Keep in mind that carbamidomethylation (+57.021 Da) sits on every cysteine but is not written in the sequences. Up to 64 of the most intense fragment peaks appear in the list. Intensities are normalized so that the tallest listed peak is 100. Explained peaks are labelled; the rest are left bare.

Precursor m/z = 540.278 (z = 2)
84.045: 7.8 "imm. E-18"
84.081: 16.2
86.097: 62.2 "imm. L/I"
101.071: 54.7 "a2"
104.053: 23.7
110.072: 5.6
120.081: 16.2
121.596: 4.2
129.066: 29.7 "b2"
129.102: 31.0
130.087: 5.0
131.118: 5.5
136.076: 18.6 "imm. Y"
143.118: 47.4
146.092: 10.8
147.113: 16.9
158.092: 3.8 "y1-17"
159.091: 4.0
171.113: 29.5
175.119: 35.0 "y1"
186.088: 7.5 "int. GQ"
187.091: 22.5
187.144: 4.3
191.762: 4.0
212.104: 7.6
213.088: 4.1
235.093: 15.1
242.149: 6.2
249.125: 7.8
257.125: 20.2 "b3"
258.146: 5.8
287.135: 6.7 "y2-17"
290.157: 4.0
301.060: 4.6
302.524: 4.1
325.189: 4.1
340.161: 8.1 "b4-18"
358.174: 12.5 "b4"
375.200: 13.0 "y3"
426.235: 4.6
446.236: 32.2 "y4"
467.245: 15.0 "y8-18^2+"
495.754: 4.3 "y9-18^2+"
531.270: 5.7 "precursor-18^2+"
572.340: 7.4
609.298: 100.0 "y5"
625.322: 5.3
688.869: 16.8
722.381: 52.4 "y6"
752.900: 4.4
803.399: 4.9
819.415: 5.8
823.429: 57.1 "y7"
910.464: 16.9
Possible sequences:
* AGQTLYAAER - 99%
PTMs: none
Molecular formula: C46H74N14O16
Calculated monoisotopic mass: 1078.5407 Da
Explained intensity: 59%
Cleavages seen: 7 of 9
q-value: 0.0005
Species: Frankia alni

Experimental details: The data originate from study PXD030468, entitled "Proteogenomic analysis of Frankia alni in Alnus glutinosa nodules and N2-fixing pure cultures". Species of origin: Frankia alni. Proteogenomic comparison of the nitrogen-fixing actinobacterium Frankia alni in symbiosis (Alnus glutinosa root nodules, 21 days after inoculation) with nitrogen-replete pure cultures grown on propionate and ammonium. Proteins were quantified by spectral counting to find those more or less abundant in nodules. The sample: strain: ACN14a. The digestion used trypsin. Spectra from Q Exactive HF.